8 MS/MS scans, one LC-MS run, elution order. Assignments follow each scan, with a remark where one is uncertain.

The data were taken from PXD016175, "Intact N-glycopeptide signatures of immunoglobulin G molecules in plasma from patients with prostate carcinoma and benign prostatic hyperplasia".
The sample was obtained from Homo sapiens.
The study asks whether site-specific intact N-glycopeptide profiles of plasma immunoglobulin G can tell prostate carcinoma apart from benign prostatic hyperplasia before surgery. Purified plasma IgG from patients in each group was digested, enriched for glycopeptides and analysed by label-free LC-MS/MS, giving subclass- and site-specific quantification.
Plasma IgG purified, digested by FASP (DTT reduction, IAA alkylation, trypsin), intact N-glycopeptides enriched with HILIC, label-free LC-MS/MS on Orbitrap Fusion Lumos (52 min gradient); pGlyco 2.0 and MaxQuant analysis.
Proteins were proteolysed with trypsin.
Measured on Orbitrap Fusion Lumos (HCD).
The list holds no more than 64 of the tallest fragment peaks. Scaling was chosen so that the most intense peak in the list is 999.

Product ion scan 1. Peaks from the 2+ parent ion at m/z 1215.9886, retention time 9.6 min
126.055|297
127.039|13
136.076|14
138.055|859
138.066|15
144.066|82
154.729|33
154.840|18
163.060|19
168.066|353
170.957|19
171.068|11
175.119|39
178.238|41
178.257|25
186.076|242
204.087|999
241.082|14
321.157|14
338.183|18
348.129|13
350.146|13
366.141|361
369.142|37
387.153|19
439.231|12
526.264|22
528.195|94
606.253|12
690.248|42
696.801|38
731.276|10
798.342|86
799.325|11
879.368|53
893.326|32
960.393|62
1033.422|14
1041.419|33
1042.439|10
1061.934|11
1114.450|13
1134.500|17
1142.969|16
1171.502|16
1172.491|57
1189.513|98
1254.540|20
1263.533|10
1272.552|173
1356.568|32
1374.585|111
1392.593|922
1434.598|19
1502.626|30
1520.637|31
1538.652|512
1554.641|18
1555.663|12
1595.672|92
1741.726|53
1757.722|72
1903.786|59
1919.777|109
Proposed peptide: EEQYN[+1241.4545]STYR (0.90)
Modifications: an N-glycan of composition HexNAc3Hex3Fuc1 on N5 | Calculated mass: 2429.9592 Da | Intensity explained: 80% | Backbone bonds with an ion: 5 of 8 | Neutral mass: 2429.963 Da | Order not fixed by the main ion series: E1-Q3, Y4-N5
Assigned peaks: 136.076 (Y immonium), 138.055 (HexNAc fragment), 144.066 (HexNAc fragment), 168.066 (HexNAc-2H2O), 175.119 (y1), 186.076 (HexNAc-H2O), 204.087 (HexNAc), 241.082 (b2-H2O), 321.157 (y2-NH3), 338.183 (y2), 366.141 (HexHexNAc), 369.142 (b3-H2O), 387.153 (b3), 439.231 (y3), 526.264 (y4), 528.195 (Hex2HexNAc), 696.801 (Y1^2+), 798.342 (Y2^2+), 879.368 (Y3^2+), 960.393 (Y4^2+), 1041.419 (Y5^2+), 1189.513 (Y0), 1392.593 (Y1), 1538.652 (Y1+Fuc), 1595.672 (Y2), 1741.726 (Y2+Fuc), 1757.722 (Y3), 1919.777 (Y4)

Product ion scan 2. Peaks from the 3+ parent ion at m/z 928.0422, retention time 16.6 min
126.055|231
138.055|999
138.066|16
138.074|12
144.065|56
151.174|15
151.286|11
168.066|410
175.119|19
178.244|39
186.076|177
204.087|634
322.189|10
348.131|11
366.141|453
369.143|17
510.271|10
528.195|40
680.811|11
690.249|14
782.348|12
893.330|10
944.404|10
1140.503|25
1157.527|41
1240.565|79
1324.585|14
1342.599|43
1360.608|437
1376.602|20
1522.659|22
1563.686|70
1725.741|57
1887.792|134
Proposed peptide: EEQFN[+1622.5816]STFR isolated at M+2 (0.90)
Modifications: an N-glycan of composition HexNAc4Hex5 on N5 | Calculated mass: 2779.0965 Da | Intensity explained: 86% | Backbone bonds with an ion: 3 of 8 | Neutral mass: 2781.105 Da (M+2 peak) | Order not fixed by the main ion series: E1-N5, S6-T7
Assigned peaks: 138.055 (HexNAc fragment), 144.065 (HexNAc fragment), 168.066 (HexNAc-2H2O), 175.119 (y1), 186.076 (HexNAc-H2O), 204.087 (HexNAc), 322.189 (y2), 366.141 (HexHexNAc), 369.143 (b3-H2O), 510.271 (y4), 528.195 (Hex2HexNAc), 680.811 (Y1^2+), 782.348 (Y2^2+), 944.404 (Y4^2+), 1157.527 (Y0), 1360.608 (Y1), 1563.686 (Y2), 1725.741 (Y3), 1887.792 (Y4)

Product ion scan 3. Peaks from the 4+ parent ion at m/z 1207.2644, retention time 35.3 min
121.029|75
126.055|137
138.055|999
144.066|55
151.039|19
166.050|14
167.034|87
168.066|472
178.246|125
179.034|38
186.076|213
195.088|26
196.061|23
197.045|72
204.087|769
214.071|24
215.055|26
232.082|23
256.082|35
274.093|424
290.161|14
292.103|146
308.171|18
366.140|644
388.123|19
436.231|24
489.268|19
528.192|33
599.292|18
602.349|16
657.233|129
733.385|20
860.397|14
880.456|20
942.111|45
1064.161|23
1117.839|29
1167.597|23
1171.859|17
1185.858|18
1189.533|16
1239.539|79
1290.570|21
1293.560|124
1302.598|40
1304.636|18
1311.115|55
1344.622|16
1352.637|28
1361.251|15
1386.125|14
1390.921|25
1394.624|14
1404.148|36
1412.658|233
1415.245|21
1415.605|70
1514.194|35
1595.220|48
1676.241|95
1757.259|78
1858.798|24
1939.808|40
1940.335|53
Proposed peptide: HGIQYFNN[+2204.7724]NTQHSSLFMLNEVK (0.90)
Modifications: an N-glycan of composition HexNAc4Hex5NeuAc2 on N8 | Calculated mass: 4825.0217 Da | Intensity explained: 77% | Backbone bonds with an ion: 11 of 21 | Neutral mass: 4825.028 Da | Order not fixed by the main ion series: H1-G2, F6-N7, N8-T10, Q11-H12, S13-L15, N19-K22
Assigned peaks: 138.055 (HexNAc fragment), 144.066 (HexNAc fragment), 168.066 (HexNAc-2H2O), 186.076 (HexNAc-H2O), 195.088 (b2), 204.087 (HexNAc), 274.093 (NeuAc-H2O), 290.161 (b3-H2O), 292.103 (NeuAc), 308.171 (b3), 366.140 (HexHexNAc), 436.231 (b4), 489.268 (y4), 528.192 (Hex2HexNAc), 599.292 (b5), 602.349 (y5), 657.233 (HexHexNAcNeuAc), 733.385 (y6), 860.397 (b7), 880.456 (y7), 942.111 (Y1^3+), 1117.839 (Y4^3+), 1167.597 (y10), 1171.859 (Y5^3+), 1189.533 (b10), 1311.115 (Y0^2+), 1412.658 (Y1^2+), 1514.194 (Y2^2+), 1595.220 (Y3^2+), 1676.241 (Y4^2+), 1757.259 (Y5^2+)

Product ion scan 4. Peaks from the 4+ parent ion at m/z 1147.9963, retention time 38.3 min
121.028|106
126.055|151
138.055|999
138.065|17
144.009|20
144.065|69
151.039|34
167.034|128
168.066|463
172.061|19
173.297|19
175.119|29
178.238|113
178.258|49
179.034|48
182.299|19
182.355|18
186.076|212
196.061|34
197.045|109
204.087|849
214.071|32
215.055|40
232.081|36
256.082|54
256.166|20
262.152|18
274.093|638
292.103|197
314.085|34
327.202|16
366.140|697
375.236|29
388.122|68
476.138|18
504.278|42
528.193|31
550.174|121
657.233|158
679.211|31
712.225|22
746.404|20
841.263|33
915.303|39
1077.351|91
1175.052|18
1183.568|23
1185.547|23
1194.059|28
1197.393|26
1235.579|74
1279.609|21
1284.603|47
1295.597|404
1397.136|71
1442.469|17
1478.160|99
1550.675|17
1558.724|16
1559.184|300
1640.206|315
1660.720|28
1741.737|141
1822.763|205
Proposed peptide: not identified
Neutral mass: 4587.956 Da

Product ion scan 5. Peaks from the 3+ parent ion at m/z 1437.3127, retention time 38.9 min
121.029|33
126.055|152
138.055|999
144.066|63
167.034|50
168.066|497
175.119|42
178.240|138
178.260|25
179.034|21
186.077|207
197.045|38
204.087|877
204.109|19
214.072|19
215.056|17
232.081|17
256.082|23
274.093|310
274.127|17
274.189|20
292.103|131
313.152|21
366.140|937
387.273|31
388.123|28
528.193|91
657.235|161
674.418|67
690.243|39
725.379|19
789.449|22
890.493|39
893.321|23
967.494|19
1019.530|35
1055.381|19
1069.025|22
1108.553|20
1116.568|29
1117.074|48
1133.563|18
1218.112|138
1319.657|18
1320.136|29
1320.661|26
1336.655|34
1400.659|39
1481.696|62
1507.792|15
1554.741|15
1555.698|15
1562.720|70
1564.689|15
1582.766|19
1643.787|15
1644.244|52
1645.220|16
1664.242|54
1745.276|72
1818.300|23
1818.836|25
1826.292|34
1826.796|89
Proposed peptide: LDAPTNLQFVNETDSTVLVR with an N-glycan of about 2077 Da, composition not settled, taking the precursor as the M+1 isotope peak (0.90)
Neutral mass: 4308.916 Da
Assigned peaks: 138.055 (HexNAc fragment), 144.066 (HexNAc fragment), 168.066 (HexNAc-2H2O), 175.119 (y1), 186.077 (HexNAc-H2O), 204.087 (HexNAc), 274.189 (y2), 313.152 (internal PTN), 366.140 (HexHexNAc), 387.273 (y3), 528.193 (Hex2HexNAc), 674.418 (y6), 725.379 (b7), 789.449 (y7), 890.493 (y8), 1019.530 (y9), 1116.568 (y10-NH3), 1133.563 (y10), 1218.112 (Y1^2+), 1319.657 (Y2^2+), 1400.659 (Y3^2+), 1481.696 (Y4^2+), 1507.792 (y13), 1562.720 (Y5^2+)

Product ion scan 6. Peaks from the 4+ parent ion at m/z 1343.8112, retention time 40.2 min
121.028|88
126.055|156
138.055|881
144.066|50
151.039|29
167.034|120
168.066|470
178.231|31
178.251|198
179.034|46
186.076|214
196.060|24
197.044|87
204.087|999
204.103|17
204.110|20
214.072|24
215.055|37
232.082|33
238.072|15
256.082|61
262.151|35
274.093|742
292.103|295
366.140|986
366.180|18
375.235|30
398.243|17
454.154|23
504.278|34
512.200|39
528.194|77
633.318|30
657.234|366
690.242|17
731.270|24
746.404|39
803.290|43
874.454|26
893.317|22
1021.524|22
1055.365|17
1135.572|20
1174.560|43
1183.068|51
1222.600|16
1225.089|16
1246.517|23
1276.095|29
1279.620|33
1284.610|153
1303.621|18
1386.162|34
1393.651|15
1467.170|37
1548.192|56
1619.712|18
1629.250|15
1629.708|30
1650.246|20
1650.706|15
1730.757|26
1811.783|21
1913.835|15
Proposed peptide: AALAAFNAQNN[+3007.0580]GSNFQLEEISR (0.90)
Modifications: an N-glycan of composition HexNAc5Hex6Fuc1NeuAc3 on N11 | Calculated mass: 5371.2038 Da | Intensity explained: 80% | Backbone bonds with an ion: 12 of 21 | Neutral mass: 5371.216 Da | Order not fixed by the main ion series: A1-A5, F6-N10, S21-R22
Assigned peaks: 138.055 (HexNAc fragment), 144.066 (HexNAc fragment), 168.066 (HexNAc-2H2O), 186.076 (HexNAc-H2O), 204.087 (HexNAc), 262.151 (y2), 274.093 (NeuAc-H2O), 292.103 (NeuAc), 366.140 (HexHexNAc), 375.235 (y3), 398.243 (b5), 504.278 (y4), 512.200 (HexHexNAcFuc), 528.194 (Hex2HexNAc), 633.318 (y5), 657.234 (HexHexNAcNeuAc), 746.404 (y6), 874.454 (y7), 1021.524 (y8), 1135.572 (y9), 1183.068 (Y0^2+), 1222.600 (y10), 1279.620 (y11), 1284.610 (Y1^2+), 1386.162 (Y2^2+), 1393.651 (y12), 1467.170 (Y3^2+), 1548.192 (Y4^2+), 1629.250 (Y5^2+)

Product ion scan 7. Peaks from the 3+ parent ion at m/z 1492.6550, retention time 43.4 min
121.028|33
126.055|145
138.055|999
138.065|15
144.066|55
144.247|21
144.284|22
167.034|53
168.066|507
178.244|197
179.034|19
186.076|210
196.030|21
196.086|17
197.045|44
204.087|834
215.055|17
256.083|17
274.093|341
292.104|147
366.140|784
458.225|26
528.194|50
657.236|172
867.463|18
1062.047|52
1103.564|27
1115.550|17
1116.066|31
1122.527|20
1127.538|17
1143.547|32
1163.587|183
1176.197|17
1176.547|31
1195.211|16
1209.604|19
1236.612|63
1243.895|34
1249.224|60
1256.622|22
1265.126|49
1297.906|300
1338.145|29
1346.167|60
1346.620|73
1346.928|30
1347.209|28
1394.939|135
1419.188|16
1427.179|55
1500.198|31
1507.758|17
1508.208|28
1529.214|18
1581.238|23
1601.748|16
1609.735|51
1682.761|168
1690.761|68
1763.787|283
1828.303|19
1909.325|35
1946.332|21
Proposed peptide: none found
Neutral mass: 4474.943 Da

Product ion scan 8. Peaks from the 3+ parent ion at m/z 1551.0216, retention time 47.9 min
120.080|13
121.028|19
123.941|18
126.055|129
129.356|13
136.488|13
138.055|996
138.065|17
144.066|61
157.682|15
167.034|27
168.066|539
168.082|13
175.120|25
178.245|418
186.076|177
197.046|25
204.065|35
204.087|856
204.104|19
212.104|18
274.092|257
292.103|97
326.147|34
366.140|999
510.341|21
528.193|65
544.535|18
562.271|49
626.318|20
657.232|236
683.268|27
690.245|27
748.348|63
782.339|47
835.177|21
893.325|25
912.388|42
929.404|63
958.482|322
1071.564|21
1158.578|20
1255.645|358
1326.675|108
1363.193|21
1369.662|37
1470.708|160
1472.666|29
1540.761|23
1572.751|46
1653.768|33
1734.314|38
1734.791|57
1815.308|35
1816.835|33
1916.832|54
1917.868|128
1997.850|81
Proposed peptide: NPNNDQVFPN[+1913.6770]GTLAPSIPIWGGSWR (0.90)
Modifications: an N-glycan of composition HexNAc4Hex5NeuAc1 on N10 | Calculated mass: 4650.0179 Da | Intensity explained: 80% | Backbone bonds with an ion: 12 of 24 | Neutral mass: 4650.043 Da | Order not fixed by the main ion series: N1-P2, N4-Q6, P9-L13, P15-S16, P18-I19, G21-W24
Assigned peaks: 120.080 (F immonium), 138.055 (HexNAc fragment), 144.066 (HexNAc fragment), 168.066 (HexNAc-2H2O), 175.120 (y1), 186.076 (HexNAc-H2O), 204.087 (HexNAc), 212.104 (b2), 274.092 (NeuAc-H2O), 292.103 (NeuAc), 326.147 (b3), 366.140 (HexHexNAc), 528.193 (Hex2HexNAc), 562.271 (y5), 657.232 (HexHexNAcNeuAc), 683.268 (b6), 748.348 (y6), 782.339 (b7), 912.388 (b8-NH3), 929.404 (b8), 958.482 (y8), 1071.564 (y9), 1255.645 (y11), 1326.675 (y12), 1470.708 (Y1^2+), 1734.314 (Y4^2+), 1815.308 (Y5^2+)